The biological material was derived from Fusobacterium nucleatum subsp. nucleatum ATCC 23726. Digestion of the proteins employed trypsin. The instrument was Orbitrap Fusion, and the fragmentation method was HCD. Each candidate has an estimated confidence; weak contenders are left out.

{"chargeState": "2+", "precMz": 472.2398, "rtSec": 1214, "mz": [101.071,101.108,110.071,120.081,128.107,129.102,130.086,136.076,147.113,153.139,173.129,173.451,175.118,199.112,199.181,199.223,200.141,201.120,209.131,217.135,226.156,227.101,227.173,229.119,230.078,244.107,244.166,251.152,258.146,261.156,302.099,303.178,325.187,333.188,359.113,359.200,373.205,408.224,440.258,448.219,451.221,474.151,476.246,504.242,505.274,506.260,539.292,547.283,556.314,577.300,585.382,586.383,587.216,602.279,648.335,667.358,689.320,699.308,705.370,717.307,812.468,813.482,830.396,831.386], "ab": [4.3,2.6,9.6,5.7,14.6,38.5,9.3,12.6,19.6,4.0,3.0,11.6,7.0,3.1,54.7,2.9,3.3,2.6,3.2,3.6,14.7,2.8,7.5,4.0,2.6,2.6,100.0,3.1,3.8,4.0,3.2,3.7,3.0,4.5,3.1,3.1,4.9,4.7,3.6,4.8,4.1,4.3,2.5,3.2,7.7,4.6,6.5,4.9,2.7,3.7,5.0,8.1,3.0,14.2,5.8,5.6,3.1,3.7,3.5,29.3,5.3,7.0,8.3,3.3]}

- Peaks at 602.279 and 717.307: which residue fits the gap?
  A residue mass of 115.027, that of aspartate (D), matches the observed gap of 115.028.

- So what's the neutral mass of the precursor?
  It comes to 942.465 Da, via (m/z − 1.00728) × 2.

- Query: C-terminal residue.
  Lysine [K].

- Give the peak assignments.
  y1+ (147.113), y2+ (244.166), y6+ (602.279), y7+ (717.307), y8+ (830.396), b2+ (227.173), y1-H2O+ (129.102), y1-NH3+ (130.086), y2-H2O+ (226.156), a2+ (199.181), int(LD) (229.119), int(DGG) (230.078), int(GED) (302.099), Imm-K (101.108)

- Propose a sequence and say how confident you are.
  LLDGGEDPK
Confidence: 99%
Lower-ranked matches: none in contention

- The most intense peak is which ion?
  The ion y2+ gives the peak at m/z 244.166; it corresponds to the last 2 residues (PK), charge 1+.

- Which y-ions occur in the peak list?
  y1, y2, y6, y7 and y8.

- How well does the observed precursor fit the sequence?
  The m/z should be 472.2402 in theory, so the error is -0.8 ppm.

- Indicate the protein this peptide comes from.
  Recombination factor protein RarA (HMPREF0397_0137, D5RAA2), residues 265 to 273.